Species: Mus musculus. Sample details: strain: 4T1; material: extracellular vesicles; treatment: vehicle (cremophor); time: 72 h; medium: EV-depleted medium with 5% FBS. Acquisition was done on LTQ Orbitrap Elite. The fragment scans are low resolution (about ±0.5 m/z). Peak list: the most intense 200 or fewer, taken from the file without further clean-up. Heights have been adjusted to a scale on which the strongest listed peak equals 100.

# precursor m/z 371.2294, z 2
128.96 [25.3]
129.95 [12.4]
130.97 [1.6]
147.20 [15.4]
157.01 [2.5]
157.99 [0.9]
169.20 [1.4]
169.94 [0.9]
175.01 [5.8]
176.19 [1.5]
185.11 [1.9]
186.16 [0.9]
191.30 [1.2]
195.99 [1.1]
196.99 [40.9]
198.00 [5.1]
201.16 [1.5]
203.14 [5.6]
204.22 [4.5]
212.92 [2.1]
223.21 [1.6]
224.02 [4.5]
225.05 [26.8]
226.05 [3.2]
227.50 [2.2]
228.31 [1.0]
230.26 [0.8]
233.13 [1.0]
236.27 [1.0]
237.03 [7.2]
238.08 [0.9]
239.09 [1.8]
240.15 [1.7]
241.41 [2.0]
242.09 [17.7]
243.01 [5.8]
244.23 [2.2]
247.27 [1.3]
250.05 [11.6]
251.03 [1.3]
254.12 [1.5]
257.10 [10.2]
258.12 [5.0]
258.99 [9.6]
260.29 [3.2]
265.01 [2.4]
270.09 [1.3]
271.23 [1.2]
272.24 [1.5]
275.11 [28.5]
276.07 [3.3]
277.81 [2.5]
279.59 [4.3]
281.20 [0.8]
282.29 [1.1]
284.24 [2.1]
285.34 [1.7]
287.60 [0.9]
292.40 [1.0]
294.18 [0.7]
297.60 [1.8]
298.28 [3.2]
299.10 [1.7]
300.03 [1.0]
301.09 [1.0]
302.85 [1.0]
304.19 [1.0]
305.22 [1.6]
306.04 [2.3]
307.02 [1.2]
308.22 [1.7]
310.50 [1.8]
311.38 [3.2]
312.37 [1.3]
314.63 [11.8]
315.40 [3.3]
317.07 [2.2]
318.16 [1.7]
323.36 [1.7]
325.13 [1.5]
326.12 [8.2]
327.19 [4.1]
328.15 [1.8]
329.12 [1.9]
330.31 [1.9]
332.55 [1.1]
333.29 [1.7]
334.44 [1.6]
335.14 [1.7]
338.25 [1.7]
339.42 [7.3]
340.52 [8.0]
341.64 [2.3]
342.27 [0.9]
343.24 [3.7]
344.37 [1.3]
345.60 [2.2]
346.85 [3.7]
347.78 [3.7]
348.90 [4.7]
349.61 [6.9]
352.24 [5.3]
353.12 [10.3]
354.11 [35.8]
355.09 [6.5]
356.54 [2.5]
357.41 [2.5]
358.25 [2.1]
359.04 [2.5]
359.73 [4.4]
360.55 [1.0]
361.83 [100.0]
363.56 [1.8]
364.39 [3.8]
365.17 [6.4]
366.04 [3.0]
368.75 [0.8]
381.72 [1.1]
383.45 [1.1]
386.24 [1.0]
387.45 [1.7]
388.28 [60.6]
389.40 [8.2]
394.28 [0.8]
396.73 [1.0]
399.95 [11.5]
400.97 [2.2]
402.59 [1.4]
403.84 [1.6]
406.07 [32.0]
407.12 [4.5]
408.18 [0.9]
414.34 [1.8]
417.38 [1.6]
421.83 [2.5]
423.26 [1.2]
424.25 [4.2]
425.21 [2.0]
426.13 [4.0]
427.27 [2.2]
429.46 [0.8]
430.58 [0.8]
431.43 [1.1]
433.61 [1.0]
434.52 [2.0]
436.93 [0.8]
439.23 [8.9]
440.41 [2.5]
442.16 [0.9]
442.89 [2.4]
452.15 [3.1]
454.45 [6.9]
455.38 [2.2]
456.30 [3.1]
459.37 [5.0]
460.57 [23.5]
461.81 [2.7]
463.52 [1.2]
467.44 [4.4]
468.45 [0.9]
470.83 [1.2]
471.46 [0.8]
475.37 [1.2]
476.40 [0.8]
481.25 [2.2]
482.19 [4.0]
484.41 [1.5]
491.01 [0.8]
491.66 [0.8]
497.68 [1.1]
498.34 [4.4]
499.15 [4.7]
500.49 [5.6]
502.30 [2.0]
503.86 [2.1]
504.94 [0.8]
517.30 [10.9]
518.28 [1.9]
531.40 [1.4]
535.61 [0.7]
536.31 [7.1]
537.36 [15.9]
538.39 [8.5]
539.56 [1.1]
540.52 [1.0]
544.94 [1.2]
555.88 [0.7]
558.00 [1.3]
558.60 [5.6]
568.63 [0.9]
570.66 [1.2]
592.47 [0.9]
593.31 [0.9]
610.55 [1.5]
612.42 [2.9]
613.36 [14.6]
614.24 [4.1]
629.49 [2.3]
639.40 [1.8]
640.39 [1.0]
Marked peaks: y1 +K = 147.20, y6 = 612.42, b5 = 498.34, y1-H2O = 128.96, b2-H2O = 225.05, precursor-H2O++ = 361.83
Peptide: ELAALPK (confidence 50%); alternatively [+42.0106]-SLAIPAK (confidence 10%)
Observed mass: 740.444 Da